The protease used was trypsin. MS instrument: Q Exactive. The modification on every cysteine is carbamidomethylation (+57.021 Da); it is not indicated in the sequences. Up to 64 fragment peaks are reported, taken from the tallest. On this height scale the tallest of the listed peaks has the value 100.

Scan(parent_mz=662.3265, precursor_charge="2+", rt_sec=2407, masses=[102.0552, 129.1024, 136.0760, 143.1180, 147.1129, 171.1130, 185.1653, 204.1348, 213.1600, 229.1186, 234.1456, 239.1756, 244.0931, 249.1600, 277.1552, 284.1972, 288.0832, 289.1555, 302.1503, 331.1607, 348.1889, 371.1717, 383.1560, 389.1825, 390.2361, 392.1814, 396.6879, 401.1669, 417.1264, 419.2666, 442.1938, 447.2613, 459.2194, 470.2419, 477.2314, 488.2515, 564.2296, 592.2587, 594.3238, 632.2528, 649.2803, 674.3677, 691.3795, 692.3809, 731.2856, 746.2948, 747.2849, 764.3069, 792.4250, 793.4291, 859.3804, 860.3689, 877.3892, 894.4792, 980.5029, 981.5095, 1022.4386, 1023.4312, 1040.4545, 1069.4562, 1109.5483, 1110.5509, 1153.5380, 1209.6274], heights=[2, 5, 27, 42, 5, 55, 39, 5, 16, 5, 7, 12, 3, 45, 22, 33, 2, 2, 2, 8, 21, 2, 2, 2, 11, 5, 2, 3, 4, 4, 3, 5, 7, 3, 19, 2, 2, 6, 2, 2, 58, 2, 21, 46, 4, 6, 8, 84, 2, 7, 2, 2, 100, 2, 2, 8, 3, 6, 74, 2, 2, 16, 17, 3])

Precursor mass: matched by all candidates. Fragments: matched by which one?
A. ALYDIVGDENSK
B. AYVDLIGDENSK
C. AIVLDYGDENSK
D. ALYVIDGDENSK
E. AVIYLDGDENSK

E.

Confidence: secure
Fragment ions:
  102.0552 immonium E
  129.1024 y1-H2O+
  136.0760 immonium Y
  143.1180 a2+
  147.1129 y1+
  171.1130 b2+
  185.1653 internal VI-CO
  213.1600 internal VI
  229.1186 internal LD
  234.1456 y2+
  244.0931 internal EN
  249.1600 internal IY-CO
  277.1552 internal IY
  284.1972 b3+
  288.0832 internal DGD
  331.1607 y3-NH3+
  348.1889 y3+
  390.2361 internal IYL
  392.1814 internal YLD
  401.1669 internal LDGD
  417.1264 internal DGDE
  419.2666 a4+
  447.2613 b4+
  459.2194 y4-H2O+
  477.2314 y4+
  592.2587 y5+
  632.2528 y6-NH3+
  649.2803 y6+
  746.2948 y7-H2O+
  747.2849 y7-NH3+
  764.3069 y7+
  859.3804 y8-H2O+
  860.3689 y8-NH3+
  877.3892 y8+
  1022.4386 y9-H2O+
  1023.4312 y9-NH3+
  1040.4545 y9+
  1153.5380 y10+